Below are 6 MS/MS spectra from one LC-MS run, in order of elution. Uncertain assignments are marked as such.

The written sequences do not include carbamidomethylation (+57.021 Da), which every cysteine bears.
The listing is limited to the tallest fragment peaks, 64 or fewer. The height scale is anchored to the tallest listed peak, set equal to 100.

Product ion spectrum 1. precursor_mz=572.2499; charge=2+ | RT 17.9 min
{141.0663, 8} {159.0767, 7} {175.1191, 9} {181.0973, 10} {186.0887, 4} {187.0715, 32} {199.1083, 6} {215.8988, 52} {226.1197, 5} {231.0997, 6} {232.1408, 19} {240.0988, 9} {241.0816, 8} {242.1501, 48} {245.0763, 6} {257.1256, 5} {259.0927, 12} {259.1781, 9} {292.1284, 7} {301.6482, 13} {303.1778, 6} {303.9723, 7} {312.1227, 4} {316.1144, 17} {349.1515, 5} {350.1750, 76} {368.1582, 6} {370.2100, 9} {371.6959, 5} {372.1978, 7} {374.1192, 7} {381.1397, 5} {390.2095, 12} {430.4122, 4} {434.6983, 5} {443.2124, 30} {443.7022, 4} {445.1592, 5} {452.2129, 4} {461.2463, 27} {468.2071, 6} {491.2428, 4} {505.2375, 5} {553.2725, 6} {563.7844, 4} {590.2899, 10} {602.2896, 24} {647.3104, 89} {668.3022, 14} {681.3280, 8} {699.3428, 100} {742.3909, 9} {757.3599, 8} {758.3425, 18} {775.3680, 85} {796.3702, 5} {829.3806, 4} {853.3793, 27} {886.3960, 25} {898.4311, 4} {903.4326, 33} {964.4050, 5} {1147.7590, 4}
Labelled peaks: 175.1191 y1, 232.1408 y2, 505.2375 y5, 602.2896 y6, 301.6482 y6++, 699.3428 y7, 350.1750 y7++, 187.0715 b2, 316.1144 b3, 445.1592 b4, 681.3280 y7-H2O, 159.0767 a2, 374.1192 internal-DEE, 468.2071 internal-PPSAD
Best match: ADEEPPSADGR
ID confidence: 99%
Other contenders: none
Precursor neutral mass: 1142.485 Da
Residues whose order the peaks leave open: A1-D2, S7-D9

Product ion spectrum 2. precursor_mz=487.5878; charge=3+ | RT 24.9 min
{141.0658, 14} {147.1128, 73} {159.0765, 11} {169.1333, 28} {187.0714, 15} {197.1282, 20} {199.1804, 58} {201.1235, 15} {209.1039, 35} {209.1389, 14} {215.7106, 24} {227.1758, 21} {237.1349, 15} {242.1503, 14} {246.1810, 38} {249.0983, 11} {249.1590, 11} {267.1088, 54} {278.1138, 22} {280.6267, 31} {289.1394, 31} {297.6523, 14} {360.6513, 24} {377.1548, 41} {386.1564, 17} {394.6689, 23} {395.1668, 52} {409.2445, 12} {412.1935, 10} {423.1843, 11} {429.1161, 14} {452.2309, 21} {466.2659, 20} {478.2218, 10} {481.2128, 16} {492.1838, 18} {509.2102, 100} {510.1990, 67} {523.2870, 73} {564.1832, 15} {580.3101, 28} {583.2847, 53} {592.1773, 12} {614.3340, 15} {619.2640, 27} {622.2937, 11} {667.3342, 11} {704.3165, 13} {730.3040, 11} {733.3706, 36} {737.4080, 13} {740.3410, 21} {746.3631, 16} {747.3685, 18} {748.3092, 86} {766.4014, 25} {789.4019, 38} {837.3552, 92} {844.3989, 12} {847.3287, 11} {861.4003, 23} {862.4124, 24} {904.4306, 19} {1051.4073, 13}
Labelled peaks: 147.1128 y1, 704.3165 y6, 583.2847 y10++, 197.1282 b2, 169.1333 a2
Best match: VPVPQHVAQDQDK
ID confidence: 90%
Other contenders: none
Precursor neutral mass: 1459.742 Da
Residues whose order the peaks leave open: V1-P2, P4-V7, A8-D12

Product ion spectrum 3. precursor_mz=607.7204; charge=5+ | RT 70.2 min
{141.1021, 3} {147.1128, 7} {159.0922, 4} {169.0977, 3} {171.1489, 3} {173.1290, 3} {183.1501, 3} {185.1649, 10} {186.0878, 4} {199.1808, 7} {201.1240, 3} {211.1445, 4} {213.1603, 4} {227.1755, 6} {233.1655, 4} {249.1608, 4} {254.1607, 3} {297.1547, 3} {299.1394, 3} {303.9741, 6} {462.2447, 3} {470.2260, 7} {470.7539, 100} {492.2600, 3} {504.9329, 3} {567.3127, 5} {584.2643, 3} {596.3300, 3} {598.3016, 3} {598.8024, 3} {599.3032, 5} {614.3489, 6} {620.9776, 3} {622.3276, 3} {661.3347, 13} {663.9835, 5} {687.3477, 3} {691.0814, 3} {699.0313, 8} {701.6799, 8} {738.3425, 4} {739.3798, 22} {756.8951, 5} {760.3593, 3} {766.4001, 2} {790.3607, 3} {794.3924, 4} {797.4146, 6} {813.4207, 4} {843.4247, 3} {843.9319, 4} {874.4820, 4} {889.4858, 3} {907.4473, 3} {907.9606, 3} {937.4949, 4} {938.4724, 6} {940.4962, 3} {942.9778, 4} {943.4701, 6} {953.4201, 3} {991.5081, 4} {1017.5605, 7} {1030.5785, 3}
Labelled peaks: 147.1128 y1, 687.3477 y5, 940.4962 y7, 470.7539 y7++, 211.1445 b2, 699.0313 b20+++, 462.2447 y7-NH3++, 183.1501 a2, 297.1547 internal-PAQ, 470.2260 internal-PTGVD, 794.3924 internal-PRPEQW, 159.0922 immonium W
Best match: IPAQSVILLHACAHNPTGVDPRPEQWK
ID confidence: 60%
Other contenders: none
Precursor neutral mass: 3033.566 Da

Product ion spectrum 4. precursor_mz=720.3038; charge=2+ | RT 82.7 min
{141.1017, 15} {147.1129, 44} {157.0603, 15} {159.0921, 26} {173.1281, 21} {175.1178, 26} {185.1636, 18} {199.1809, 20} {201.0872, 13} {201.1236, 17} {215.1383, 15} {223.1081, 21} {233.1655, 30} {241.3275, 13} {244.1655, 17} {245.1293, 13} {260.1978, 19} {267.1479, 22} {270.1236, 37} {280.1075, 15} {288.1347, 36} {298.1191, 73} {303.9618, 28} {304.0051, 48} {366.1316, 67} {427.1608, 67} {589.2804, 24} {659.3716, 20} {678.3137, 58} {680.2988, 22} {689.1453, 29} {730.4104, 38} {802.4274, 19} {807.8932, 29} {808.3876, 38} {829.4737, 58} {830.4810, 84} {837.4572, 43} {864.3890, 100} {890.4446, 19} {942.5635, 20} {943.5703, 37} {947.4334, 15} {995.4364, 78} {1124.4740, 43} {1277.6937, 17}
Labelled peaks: 147.1129 y1, 260.1978 y2, 678.3137 y5, 864.3890 y6, 995.4364 y7, 1124.4740 y8, 298.1191 b2-H2O, 427.1608 b3-H2O, 288.1347 a2, 159.0921 immonium W
Best match: EWEMWCEELK
ID confidence: 99%
Other contenders: none
Precursor neutral mass: 1438.593 Da
Residues whose order the peaks leave open: E1-W2, C6-E8
Probable co-eluting peptide: YSDMIVAAIQAEK (2+), giving 366.1316 b3, 659.3716 y6, 730.4104 y7, 829.4737 y8, 942.5635 y9

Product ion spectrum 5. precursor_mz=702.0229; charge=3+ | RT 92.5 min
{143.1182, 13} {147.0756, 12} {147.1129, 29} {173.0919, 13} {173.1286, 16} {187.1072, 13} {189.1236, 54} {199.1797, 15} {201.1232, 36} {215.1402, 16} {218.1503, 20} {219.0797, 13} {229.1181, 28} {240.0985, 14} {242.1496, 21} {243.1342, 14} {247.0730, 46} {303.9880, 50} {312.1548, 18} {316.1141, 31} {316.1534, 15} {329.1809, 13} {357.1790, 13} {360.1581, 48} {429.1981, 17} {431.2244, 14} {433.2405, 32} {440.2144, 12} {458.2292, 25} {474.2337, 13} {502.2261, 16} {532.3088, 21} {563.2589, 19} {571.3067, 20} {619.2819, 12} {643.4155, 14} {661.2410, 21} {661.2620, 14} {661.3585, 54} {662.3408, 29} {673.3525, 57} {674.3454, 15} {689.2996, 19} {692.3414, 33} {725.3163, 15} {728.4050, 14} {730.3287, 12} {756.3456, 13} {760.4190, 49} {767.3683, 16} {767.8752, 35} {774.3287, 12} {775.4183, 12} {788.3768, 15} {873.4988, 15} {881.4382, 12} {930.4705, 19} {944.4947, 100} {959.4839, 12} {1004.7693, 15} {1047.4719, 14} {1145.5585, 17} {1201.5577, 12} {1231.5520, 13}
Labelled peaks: 147.1129 y1, 218.1503 y2, 433.2405 y4, 532.3088 y5, 661.3585 y6, 760.4190 y7, 873.4988 y8, 767.3683 y14++, 944.4947 y17++, 458.2292 b4, 571.3067 b5, 1231.5520 b11, 201.1232 y2-NH3, 329.1809 y3-NH3, 312.1548 b3-H2O, 440.2144 b4-H2O
Best match: DTLQLPM(+15.99)SAEELVEVSQAK
ID confidence: 99%
Other contenders: none
Precursor neutral mass: 2103.047 Da
Residues whose order the peaks leave open: D1-T2, L3-Q4, P6-E11, S16-Q17

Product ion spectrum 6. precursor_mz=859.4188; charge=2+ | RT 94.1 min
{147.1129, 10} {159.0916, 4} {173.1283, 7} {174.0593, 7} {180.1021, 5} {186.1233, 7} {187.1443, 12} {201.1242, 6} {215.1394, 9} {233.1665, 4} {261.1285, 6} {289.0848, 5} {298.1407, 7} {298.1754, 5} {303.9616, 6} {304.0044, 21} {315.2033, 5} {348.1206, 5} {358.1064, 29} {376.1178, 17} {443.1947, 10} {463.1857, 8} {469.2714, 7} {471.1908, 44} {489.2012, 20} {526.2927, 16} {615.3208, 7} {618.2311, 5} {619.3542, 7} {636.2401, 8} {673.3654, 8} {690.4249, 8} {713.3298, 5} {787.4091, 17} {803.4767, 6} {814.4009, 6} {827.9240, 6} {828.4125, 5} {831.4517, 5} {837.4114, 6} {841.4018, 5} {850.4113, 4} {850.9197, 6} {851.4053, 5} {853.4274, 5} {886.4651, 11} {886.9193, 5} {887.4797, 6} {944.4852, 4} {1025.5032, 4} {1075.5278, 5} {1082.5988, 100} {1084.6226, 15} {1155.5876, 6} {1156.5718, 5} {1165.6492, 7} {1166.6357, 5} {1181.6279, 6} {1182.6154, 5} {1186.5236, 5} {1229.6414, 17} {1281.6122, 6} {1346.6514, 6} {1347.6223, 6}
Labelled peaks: 147.1129 y1, 315.2033 y3, 469.2714 y5, 526.2927 y6, 673.3654 y7, 787.4091 y8, 1082.5988 y11, 1229.6414 y12, 615.3208 y12++, 174.0593 b1, 289.0848 b2, 376.1178 b3, 489.2012 b4, 636.2401 b5, 201.1242 y2-NH3, 298.1754 y3-NH3, 358.1064 b3-H2O, 471.1908 b4-H2O, 618.2311 b5-H2O, 348.1206 a3, 850.4113 precursor-H2O++, 261.1285 internal-LM(+15.99), 463.1857 internal-DSLM(+15.99), 850.9197 precursor-H2O++ 13C
Best match: (+42.01)-MDSLM(+15.99)PVVNFGPGPAK
ID confidence: 99%
Other contenders: none
Precursor neutral mass: 1716.823 Da
Residues whose order the peaks leave open: P6-V8, P12-G13, P14-A15

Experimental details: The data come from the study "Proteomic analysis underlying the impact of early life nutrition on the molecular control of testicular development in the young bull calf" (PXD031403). Organism of origin: Bos taurus. Recorded for this sample: material: testes parenchyma. Protease: trypsin. Data were collected with HCD fragmentation on Q Exactive.